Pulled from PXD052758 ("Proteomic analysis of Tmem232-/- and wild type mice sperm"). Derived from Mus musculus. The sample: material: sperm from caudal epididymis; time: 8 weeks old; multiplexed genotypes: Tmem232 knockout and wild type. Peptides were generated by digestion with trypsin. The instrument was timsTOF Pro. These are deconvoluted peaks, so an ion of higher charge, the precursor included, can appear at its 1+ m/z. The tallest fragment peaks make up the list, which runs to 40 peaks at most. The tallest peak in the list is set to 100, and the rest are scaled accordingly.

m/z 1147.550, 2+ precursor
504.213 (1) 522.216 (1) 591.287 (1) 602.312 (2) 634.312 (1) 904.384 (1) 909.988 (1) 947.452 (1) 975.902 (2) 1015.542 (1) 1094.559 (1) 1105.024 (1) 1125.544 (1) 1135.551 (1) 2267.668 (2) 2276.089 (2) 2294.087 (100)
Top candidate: LSFDQINQAFDLMHSGDSIR 60% or anything else 40%
Matched peaks: {"parent": 2294.087, "y6": 634.312, "b5": 591.287}